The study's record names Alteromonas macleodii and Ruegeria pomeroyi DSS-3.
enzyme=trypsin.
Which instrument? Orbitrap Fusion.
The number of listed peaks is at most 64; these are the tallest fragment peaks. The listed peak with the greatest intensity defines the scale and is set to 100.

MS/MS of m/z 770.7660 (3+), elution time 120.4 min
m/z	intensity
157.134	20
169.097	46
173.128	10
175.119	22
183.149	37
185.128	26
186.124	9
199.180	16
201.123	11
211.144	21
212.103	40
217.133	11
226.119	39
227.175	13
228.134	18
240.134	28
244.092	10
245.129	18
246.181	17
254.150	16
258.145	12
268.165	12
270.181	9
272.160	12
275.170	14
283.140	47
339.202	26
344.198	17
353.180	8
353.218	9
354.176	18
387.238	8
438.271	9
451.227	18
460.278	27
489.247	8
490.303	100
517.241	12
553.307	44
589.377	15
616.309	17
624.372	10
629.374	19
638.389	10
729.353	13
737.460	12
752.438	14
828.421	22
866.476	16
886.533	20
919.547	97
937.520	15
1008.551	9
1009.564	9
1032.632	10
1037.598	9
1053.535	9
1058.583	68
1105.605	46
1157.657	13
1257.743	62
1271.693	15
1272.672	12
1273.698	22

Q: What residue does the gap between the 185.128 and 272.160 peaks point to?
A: Between the peaks lies a gap of 87.032, matching serine (S), for which the residue mass is 87.032.

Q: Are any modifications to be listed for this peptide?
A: No, none.

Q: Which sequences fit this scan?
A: LASLGVTLPNAPAPAANYVPFVK, 99%

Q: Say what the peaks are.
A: 490.303 [y4], 283.140 [int(PNA)], 1105.605 [y10], 553.307 [y10++], 240.134 [int(APA)], 185.128 [b2], 1273.698 [y12], 157.134 [a2], 451.227 [int(PNAPA)], 354.176 [int(NAPA)], 246.181 [y2], 616.309 [int(PAANYV)], 344.198 [int(VPF)], 254.150 [b3-H2O], 866.476 [y7], 937.520 [y8], 589.377 [y5], 752.438 [y6], 737.460 [b8-H2O], 517.241 [int(PAANY)], 258.145 [int(SLG)], 272.160 [b3], 624.372 [b7-H2O], 1008.551 [y9], 1037.598 [b11]
Likely co-fragmented peptide: GVINVGDSIEIVGIR/2 at m/z 770.94, with 175.119 [y1], 270.181 [b3], 886.533 [y8], 1058.583 [y10], 1157.657 [y11], 1271.693 [y12]